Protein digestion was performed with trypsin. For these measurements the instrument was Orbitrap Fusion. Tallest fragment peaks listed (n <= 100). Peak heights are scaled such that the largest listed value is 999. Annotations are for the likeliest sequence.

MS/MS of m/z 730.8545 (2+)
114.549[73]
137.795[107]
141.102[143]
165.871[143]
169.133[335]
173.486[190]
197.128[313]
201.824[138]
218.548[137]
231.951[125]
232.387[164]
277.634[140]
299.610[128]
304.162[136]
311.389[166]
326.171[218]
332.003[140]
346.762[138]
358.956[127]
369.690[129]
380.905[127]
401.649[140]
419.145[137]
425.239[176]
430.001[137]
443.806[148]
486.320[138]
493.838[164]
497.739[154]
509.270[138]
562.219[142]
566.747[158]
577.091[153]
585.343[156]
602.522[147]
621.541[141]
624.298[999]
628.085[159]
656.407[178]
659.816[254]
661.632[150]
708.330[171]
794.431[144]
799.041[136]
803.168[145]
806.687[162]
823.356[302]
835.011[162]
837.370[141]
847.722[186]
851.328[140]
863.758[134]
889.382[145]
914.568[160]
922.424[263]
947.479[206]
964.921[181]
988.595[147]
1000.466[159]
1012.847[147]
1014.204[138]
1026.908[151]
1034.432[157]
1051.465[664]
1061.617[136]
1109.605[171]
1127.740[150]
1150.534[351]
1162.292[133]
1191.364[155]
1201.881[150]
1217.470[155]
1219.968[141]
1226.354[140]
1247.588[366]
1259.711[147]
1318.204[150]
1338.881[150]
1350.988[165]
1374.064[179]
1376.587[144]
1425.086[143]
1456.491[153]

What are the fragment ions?
- 624.298: y11²⁺
- 1051.465: y9
- 1247.588: y11
- 1150.534: y10
- 823.356: y7
- 922.424: y8
- 659.816: y12²⁺
- 326.171: internal PVE
- 425.239: internal PVEV
- 708.330: y6
- 1034.432: y9-NH3

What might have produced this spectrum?
AAAPVEVDDEAFAR
Certainty: confident, 99%

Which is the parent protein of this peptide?
Transcriptional regulatory protein (CHLRE_02g097550v5, A0A2K3E242), residues 257 to 270.

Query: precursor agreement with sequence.
The theoretical m/z is 730.8544, which gives an error of +0.1 ppm.